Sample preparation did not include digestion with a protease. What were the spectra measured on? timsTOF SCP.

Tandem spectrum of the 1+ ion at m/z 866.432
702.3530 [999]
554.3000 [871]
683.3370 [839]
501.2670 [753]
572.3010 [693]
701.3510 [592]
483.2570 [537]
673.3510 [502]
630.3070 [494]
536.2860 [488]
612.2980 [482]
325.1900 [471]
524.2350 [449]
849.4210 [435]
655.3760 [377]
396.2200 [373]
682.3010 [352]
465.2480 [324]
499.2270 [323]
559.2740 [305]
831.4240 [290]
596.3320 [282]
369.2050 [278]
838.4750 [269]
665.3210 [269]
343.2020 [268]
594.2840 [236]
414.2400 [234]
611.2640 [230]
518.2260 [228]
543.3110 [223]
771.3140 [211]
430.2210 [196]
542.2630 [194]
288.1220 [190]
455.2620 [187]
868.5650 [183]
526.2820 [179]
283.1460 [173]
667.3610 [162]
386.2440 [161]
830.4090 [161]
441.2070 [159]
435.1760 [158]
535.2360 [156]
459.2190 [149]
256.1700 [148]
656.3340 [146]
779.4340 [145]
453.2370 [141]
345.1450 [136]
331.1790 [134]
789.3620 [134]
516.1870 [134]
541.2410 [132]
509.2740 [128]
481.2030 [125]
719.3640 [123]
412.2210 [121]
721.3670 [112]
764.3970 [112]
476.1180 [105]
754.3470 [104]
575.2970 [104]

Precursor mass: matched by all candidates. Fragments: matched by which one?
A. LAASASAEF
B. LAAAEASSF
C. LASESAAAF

LAASASAEF (A). Tally of matched b and y ions: 9 for A, 4 for B and 4 for C.

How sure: 0.99
Ions assigned: b7-H2O at 554.3000, b8-H2O at 683.3370, b6 at 501.2670, b7 at 572.3010, b8 at 701.3510, b6-H2O at 483.2570, a8 at 673.3510, b4-H2O at 325.1900, y5 at 524.2350, parent-NH3 at 849.4210, b5-H2O at 396.2200, y7 at 682.3010, b4 at 343.2020, b5 at 414.2400, y6 at 611.2640, internal SAE at 288.1220, a5 at 386.2440, y4-H2O at 435.1760, b3 at 256.1700